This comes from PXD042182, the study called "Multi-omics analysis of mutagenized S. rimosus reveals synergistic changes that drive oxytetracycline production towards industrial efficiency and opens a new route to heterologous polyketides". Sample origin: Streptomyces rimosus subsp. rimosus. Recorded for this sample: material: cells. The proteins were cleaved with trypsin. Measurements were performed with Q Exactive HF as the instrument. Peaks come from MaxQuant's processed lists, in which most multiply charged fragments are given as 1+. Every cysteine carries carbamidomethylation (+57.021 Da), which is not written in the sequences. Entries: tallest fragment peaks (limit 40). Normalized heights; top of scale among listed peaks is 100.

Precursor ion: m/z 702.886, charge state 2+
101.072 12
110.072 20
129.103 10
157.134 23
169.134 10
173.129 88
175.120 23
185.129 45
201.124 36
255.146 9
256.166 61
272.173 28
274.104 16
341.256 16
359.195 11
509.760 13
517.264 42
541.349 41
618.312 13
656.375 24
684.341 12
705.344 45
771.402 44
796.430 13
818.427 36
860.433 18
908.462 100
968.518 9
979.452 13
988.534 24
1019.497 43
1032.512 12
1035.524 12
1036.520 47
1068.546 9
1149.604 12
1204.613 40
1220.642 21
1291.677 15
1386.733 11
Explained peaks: y_1 +R = 175.12 | y_2 +P = 272.17 | y_5 +GLV = 541.35 | y_6 +D = 656.38 | y_7 +D = 771.40 | y_8 +H = 908.46 | y_9 +Q = 1036.52 | y_10 +I = 1149.60 | y_11 +A = 1220.64 | y_12 +A = 1291.68 | b_2 +LA = 185.13 | b_3 +A = 256.17 | y_2-NH3 = 255.15 | y_9-NH3 = 1019.50 | y_9-H2O^2+ = 509.76 | a_2 = 157.13 | imm(Q) = 101.07 | imm(H) = 110.07
Proposed peptide: LAAIQHDDGLVPR
Match confidence: 0.99
Explained intensity: 54% | Backbone bonds with an ion: 10 of 12 | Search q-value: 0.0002 | Protein: DUF6895 domain-containing protein (SRIMR7_36805, A0ABY3ZC97) | Taxon: Streptomyces rimosus | Neutral mass: 1403.757 Da